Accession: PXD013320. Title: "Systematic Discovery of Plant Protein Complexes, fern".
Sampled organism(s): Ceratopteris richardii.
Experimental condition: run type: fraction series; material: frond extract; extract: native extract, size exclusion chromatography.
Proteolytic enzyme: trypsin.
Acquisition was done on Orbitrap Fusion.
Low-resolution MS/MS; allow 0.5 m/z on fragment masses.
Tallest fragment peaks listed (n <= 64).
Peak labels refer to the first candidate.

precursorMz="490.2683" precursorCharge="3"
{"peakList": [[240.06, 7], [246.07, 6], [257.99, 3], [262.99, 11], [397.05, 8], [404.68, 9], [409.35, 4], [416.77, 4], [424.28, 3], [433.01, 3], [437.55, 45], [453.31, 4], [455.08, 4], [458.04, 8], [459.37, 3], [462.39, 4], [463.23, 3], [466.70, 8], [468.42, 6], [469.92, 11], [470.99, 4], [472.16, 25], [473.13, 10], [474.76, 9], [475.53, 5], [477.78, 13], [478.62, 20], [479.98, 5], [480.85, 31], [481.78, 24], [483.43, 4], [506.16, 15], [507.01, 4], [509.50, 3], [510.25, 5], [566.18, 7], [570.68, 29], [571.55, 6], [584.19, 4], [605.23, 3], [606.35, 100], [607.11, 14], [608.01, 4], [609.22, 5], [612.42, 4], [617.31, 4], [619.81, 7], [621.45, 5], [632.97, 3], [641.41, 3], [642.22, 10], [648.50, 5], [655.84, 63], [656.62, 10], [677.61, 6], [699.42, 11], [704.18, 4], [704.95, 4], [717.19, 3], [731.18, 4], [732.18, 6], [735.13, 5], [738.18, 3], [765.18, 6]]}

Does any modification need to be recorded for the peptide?
Modifications to report: none.

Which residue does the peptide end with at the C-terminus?
Arginine, R.

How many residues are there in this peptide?
Peptide length = 14 residues.

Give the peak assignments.
477.78 (y8++); 506.16 (y9++); 570.68 (y10++); 606.35 (y11++); 404.68 (y11+++); 655.84 (y12++); 437.55 (y12+++); 699.42 (y13++); 458.04 (b5)

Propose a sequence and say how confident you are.
ASVAEGHPTVVFVR, probability 99%

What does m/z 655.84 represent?
The peak at m/z 655.84 is the ion y12++, which here means the last 12 residues (VAEGHPTVVFVR), charge 2+.

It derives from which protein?
NmrA-like domain-containing protein (KP509_04G042100, A0A8T2USD5), residues 85 to 98.